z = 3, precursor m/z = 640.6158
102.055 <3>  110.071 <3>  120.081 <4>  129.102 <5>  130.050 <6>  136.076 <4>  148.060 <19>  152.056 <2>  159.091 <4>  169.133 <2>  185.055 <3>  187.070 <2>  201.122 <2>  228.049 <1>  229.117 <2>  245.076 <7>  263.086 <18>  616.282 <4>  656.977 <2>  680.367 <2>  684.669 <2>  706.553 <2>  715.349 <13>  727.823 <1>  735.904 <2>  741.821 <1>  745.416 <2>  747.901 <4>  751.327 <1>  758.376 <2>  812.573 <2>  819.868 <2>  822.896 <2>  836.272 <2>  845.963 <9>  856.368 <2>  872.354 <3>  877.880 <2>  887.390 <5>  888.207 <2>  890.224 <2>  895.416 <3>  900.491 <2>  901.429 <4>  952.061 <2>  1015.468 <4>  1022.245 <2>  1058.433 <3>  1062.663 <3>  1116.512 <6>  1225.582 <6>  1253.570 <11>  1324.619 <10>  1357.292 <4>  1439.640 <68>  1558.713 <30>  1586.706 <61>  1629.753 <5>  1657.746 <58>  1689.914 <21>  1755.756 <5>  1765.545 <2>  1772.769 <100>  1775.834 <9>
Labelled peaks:
- 148.060: y1
- 263.086: y2
- 616.282: b5
- 715.349: b6
- 901.429: b7
- 1015.468: b8
- 1116.512: b9
- 1253.570: b10
- 1324.619: b11
- 1439.640: b12
- 1586.706: b13
- 1657.746: b14
- 1772.769: b15
- 130.050: y1-H2O
- 245.076: y2-H2O
- 185.055: b2-H2O
- 1755.756: b15-NH3
- 877.880: b15-H2O++
- 1225.582: a10
- 1558.713: a13
- 1629.753: a14
- 187.070: internal-AD
- 102.055: imm(E)
- 110.071: imm(H)
- 120.081: imm(F)
- 159.091: imm(W)
Match: SDRAWVWNTHADFADE
Confidence: firm
Mods: none | Precursor error: +1.1 ppm | Explained intensity: 80% | Bonds covered: 11 of 15 | Protein: Ran-specific GTPase-activating protein (RANBP1, Q3T0M7) | Residues: 116-131 | Protein's organism: Bos taurus | Neutral mass: 1918.826 Da | Order taken from the database: S1-W5

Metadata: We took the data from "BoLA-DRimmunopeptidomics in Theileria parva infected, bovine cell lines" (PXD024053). The sample derives from Bos taurus. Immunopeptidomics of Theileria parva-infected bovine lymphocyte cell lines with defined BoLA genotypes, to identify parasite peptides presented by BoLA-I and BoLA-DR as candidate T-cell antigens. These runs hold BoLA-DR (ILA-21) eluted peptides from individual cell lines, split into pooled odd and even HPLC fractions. Was there a digestion step? No, the peptides were measured without protease treatment.